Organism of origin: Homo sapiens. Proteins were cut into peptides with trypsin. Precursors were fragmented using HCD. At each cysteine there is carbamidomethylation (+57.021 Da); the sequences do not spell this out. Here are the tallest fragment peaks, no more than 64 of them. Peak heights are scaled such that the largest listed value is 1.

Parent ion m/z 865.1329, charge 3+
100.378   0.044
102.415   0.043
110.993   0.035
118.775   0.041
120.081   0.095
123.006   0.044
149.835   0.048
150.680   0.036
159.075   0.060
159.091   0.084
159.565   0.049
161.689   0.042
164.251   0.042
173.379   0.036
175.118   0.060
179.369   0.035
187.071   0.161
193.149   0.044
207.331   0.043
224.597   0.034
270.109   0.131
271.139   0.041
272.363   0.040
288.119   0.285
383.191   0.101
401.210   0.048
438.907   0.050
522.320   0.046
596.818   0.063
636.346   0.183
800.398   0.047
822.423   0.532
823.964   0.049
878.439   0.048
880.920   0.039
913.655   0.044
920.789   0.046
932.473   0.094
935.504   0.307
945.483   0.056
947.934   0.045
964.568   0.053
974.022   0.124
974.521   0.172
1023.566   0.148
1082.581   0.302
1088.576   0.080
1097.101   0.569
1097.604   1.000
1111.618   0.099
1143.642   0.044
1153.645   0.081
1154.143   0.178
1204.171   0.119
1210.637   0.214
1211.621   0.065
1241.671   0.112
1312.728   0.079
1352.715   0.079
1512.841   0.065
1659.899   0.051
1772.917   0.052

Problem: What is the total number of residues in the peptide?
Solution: Residue count: 22.

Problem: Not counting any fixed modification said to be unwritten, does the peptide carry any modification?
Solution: No.

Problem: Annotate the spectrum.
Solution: 175.12 = y1+; 636.35 = y5+; 822.42 = y6+; 935.50 = y7+; 1082.58 = y8+; 1210.64 = y9+; 1352.72 = y11+; 974.02 = y16++; 1023.57 = y17++; 1097.10 = y18++; 1153.65 = y19++; 1204.17 = y20++; 187.07 = b2+; 288.12 = b3+; 932.47 = b8+; 1241.67 = b11+; 1312.73 = b12+; 1088.58 = y18-NH3++; 270.11 = b3-H2O+; 383.19 = b4-H2O+; 159.08 = a2+; 271.14 = int AAQ; 120.08 = imm F; 159.09 = imm W; 974.52 = y16++ isotope; 1097.60 = y18++ isotope; 1154.14 = y19++ isotope

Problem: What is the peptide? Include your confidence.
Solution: GETIFVERPLVAAQFLWNALYR (very strong, 99%)